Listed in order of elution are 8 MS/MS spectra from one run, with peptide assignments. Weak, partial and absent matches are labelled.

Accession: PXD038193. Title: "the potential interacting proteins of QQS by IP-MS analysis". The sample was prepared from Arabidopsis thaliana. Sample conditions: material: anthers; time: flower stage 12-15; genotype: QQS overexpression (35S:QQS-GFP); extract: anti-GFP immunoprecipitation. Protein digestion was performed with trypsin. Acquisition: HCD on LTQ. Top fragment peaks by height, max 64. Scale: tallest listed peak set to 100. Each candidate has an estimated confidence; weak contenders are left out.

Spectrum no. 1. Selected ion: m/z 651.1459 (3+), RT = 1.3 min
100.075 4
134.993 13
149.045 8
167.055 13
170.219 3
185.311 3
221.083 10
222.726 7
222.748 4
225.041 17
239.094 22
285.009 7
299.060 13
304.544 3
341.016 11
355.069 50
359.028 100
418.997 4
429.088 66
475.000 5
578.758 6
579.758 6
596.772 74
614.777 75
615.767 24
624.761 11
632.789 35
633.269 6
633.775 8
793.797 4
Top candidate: no reliable match

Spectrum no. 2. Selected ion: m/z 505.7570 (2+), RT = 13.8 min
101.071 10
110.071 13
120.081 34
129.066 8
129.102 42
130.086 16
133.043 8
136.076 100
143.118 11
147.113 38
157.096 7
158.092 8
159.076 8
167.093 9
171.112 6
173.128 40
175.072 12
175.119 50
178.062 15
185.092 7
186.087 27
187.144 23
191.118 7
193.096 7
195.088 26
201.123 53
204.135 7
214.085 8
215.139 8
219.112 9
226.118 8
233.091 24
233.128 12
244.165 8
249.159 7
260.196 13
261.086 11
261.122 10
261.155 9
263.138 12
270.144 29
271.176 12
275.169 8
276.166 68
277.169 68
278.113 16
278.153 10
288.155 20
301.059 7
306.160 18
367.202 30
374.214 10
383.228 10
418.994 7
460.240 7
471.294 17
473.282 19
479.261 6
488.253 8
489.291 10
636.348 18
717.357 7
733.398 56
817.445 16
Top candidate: YNPYVQAR (0.85)
Order taken from the database: Y1-N2, Q6-A7
Peak annotations: 136.076 is Y immonium; 733.398 is y(6); 175.119 is y(1); 367.202 is y(6)++; 473.282 is y(4); 636.348 is y(5); 278.113 is b(2); 261.086 is b(2)-NH3; 101.071 is Q immonium; 374.214 is y(3); 488.253 is int(PYVQ); 158.092 is y(1)-NH3

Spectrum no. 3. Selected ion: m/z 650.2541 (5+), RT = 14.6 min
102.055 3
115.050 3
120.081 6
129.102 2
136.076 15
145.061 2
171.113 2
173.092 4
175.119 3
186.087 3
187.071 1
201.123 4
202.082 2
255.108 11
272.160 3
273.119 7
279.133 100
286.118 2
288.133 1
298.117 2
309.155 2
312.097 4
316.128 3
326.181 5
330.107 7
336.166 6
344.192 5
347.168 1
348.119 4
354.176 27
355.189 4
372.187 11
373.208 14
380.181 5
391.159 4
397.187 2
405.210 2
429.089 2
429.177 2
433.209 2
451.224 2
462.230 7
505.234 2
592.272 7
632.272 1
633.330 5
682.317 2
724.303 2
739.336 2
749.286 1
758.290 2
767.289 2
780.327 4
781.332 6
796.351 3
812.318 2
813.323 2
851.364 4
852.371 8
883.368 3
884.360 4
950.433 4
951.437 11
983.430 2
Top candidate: not identified

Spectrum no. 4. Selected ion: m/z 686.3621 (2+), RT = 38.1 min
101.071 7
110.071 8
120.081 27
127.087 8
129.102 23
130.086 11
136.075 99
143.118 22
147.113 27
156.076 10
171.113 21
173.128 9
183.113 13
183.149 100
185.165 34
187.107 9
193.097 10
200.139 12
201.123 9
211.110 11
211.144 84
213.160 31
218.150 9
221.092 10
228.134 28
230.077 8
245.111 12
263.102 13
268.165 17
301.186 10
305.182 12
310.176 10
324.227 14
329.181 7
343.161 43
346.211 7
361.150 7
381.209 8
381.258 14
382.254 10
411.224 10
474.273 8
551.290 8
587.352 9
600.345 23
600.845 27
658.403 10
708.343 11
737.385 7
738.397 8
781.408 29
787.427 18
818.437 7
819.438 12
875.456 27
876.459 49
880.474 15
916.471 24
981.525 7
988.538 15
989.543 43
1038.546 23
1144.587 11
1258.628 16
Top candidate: IGYGTVSEALAYK (0.99)
Order taken from the database: S7-L10
Peak annotations: 136.075 is Y immonium; 781.408 is y(7); 147.113 is y(1); 129.102 is y(1)-H2O; 1038.546 is y(10); 143.118 is a(2); 171.113 is b(2); 1258.628 is y(12); 880.474 is y(8); 130.086 is y(1)-NH3; 310.176 is y(2); 381.209 is y(3); 981.525 is y(9)
Further peaks fit a co-eluting peptide: LNDLEEALQQAK [z=2] - 218.150 is y(2); 228.134 is b(2); 343.161 is b(3); 587.352 is y(5); 787.427 is y(7); 916.471 is y(8); 1144.587 is y(10)

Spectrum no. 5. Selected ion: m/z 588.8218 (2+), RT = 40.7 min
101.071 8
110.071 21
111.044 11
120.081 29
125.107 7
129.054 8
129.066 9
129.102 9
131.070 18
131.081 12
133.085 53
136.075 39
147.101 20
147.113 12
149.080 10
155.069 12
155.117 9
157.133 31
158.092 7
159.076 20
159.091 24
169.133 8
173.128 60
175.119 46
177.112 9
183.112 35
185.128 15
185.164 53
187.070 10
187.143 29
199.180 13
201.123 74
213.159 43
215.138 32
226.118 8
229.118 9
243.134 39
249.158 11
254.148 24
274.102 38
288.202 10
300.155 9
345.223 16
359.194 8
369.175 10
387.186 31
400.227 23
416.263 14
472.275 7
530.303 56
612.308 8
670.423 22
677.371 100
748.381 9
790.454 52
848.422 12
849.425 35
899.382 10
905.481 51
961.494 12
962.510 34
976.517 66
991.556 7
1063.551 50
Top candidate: unidentified

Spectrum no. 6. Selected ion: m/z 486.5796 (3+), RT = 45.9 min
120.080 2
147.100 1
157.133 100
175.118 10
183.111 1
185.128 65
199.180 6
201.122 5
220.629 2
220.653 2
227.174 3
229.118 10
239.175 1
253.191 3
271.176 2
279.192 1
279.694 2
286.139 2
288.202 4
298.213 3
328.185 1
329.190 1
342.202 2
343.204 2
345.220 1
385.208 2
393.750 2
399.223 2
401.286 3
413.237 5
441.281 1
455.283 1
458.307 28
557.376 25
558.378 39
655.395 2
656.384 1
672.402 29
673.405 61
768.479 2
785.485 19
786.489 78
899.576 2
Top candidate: not identified

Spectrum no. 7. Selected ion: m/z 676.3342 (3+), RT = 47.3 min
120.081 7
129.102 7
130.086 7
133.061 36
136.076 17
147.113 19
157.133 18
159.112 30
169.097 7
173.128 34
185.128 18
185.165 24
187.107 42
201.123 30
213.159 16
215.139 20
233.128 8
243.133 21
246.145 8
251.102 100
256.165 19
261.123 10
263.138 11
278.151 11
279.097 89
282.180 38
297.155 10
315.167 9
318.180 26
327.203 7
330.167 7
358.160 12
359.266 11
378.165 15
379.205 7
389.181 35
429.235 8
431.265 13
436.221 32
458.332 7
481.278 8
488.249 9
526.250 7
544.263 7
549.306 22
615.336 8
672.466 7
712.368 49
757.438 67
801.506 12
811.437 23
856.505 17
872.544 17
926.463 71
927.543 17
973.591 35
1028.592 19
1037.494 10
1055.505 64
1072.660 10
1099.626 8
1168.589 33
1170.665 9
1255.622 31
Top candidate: not identified

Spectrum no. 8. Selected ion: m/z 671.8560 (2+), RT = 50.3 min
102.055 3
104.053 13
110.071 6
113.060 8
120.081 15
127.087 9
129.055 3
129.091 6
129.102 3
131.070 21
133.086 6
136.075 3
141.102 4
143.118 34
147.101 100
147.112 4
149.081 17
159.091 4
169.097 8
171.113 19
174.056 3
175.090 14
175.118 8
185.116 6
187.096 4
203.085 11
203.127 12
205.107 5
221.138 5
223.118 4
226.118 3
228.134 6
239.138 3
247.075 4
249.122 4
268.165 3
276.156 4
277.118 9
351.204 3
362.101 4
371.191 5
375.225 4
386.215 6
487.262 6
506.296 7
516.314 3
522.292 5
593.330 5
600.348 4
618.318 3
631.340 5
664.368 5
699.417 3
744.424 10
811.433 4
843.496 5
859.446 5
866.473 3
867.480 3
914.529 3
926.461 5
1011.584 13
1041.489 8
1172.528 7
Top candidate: AMEPAVLDDIIR (0.98)
Taxon: Arabidopsis thaliana
Order taken from the database: A1-M2, D9-I11
Peak annotations: 175.090 is a(2); 104.053 is M immonium; 1011.584 is y(9); 203.085 is b(2); 744.424 is y(6); 175.118 is y(1); 506.296 is y(9)++; 843.496 is y(7); 631.340 is y(5); 914.529 is y(8); 516.314 is y(4); 102.055 is E immonium